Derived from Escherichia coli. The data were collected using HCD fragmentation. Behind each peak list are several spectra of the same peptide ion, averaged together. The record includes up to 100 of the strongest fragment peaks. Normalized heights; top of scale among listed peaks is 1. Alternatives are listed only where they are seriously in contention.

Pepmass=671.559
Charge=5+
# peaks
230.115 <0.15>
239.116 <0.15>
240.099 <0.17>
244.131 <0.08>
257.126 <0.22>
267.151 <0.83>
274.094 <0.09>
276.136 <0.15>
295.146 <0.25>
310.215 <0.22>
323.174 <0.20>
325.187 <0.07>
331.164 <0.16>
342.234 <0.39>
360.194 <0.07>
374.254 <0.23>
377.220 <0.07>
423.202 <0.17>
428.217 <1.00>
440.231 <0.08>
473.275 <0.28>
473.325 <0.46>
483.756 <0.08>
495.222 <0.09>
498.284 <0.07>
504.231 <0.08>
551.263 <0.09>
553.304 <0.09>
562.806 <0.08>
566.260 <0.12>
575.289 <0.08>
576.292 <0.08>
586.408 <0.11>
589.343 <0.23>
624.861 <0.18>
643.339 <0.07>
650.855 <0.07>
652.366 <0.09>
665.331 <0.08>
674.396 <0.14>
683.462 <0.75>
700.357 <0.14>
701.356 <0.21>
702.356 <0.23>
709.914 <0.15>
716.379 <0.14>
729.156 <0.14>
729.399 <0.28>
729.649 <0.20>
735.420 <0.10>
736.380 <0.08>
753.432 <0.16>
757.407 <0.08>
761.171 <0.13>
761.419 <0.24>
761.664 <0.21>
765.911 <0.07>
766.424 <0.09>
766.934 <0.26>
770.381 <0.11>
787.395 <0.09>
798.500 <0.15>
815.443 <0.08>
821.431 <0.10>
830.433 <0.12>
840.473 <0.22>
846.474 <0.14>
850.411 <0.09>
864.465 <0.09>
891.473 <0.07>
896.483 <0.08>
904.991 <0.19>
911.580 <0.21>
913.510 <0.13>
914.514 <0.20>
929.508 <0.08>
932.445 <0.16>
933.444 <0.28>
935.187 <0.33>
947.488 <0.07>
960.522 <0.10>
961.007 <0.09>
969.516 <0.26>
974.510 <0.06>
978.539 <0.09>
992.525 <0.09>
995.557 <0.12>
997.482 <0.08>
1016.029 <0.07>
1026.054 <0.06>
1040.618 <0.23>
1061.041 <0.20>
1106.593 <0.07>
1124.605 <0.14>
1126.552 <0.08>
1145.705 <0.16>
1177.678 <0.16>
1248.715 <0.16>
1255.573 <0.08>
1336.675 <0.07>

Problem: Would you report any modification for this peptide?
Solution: Modifications to report: none.

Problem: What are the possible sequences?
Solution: FFQQPALRDVTIEEFNAVAHELDPIVAKR, 99%

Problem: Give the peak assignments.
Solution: internal QQ 257.126 | a2 267.151 | internal FQ 276.136 | b2 295.146 | internal PIV 310.215 | y6^2 342.234 | y3 374.254 | b3 423.202 | y4 473.325 | internal HELD 495.222 | b4 551.263 | y5 586.408 | y10^2 589.343 | y11^2 624.861 | b11-H2O^2 643.339 | y12^2 674.396 | y6 683.462 | y13^2 709.914 | y14^2 766.934 | y15^2 840.473 | y16-NH3^2 896.483 | y16^2 904.991 | y8 911.580 | y25^3 935.187 | y17-NH3^2 961.007 | y17^2 969.516 | y18^2 1026.054 | y9 1040.618 | y10 1177.678 | y11 1248.715

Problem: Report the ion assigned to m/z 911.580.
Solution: m/z 911.580 is identified as y8, representing the last 8 residues (LDPIVAKR), charge 1+.